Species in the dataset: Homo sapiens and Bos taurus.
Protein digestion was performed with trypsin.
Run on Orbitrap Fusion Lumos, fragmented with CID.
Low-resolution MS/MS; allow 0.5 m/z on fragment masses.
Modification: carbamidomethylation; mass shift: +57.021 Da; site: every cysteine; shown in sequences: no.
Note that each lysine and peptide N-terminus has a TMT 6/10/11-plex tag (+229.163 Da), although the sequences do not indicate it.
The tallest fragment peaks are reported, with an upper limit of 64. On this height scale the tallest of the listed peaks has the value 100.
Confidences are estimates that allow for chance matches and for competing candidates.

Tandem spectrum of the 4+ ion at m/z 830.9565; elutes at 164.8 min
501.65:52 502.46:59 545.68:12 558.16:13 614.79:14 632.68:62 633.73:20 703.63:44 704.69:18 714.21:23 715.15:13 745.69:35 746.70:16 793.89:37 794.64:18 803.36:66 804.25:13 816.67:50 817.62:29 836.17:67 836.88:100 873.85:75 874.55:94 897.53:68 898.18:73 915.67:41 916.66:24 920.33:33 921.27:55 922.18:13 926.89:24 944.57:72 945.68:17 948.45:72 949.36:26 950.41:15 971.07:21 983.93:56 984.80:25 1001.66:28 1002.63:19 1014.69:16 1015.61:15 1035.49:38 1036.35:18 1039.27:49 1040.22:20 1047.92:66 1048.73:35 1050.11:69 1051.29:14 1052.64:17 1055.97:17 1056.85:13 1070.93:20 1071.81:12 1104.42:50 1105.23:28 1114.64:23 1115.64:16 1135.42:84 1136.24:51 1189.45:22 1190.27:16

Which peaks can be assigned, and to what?
b18(2+) 1135.42 | b21(3+) 873.85 | y16(2+) 948.45 | y24(3+) or b22(3+) 897.53 | y22(3+) or b20(3+) 836.17 | y18(2+) 1047.92 | y17(2+) 983.93 | b14(2+) or y25(3+) 921.27 | y19(2+) 1104.42 | y8 or b6 816.67 | y7 703.63 | y9 915.67 | b16(2+) 1035.49 | b5 745.69 | b8 1001.66 | y9 iso1 916.66 | b9 1114.64 | y21(2+) 1189.45 | b15(2+) 971.07 | b17(2+) 1070.93 | b8 iso1 1002.63 | y7 iso1 704.69 | y10 1052.64 | b9 iso1 1115.64 | b5 iso1 746.70 | y5 545.68

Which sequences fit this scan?
MAEAIAQGLIQAGKVEAEHVLASAPSDR - 99%

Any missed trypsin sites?
1, C-terminal to K14.

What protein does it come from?
Pyrroline-5-carboxylate reductase 3 (PYCR3, Q58D08, Bos taurus), residues 21 to 48.